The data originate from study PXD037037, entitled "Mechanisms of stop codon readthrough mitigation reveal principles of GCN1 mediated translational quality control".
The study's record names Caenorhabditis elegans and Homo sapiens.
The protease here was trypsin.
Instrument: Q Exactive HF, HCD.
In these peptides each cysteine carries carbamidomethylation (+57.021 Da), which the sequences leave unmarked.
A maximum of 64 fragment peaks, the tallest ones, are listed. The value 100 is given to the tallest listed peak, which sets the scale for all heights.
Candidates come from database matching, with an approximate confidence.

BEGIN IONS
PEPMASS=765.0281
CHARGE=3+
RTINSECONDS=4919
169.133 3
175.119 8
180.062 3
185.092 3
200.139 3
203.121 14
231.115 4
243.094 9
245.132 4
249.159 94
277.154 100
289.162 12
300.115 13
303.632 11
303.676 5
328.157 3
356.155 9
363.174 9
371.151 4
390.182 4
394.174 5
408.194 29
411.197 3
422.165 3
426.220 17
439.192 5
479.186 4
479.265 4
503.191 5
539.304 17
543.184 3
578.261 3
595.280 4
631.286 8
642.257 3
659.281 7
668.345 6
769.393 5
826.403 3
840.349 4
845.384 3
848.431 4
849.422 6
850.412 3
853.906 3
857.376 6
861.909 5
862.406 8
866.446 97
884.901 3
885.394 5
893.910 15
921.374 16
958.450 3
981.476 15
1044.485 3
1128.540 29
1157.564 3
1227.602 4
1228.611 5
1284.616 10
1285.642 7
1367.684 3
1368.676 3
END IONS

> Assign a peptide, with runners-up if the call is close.
YIMVPSGNM[Oxidation]GVFDPTEIHNR (firm)

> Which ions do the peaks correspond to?
- y1, 175.119
- internal-PS, 185.092
- internal-MV-CO, 203.121
- internal-MV, 231.115
- internal-IM, 245.132
- a2, 249.159
- b2, 277.154
- y2, 289.162
- internal-PSGN, 356.155
- b3-H2O, 390.182
- b3, 408.194
- y3, 426.220
- internal-PSGNM[Oxidation], 503.191
- y4, 539.304
- y5, 668.345
- y6, 769.393
- y15 2+, 845.384
- y7-H2O, 848.431
- y7-NH3, 849.422
- y16-CH4SO 2+, 861.909
- b8, 862.406
- y7, 866.446
- y16-H2O 2+, 884.901
- y16-NH3 2+, 885.394
- y16 2+, 893.910
- y8, 981.476
- y9, 1128.540
- y10, 1227.602
- y10 13C, 1228.611

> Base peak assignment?
That peak, m/z 277.154, is b2: the first 2 residues (YI), charge 1+.

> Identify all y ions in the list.
y1, y2, y3, y4, y5, y6, y7, y8, y9, y10, y15 and y16.

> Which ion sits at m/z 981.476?
m/z 981.476 is labelled y8, which refers to the last 8 residues (DPTEIHNR), charge 1+.

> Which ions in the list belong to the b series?
b2, b3 and b8.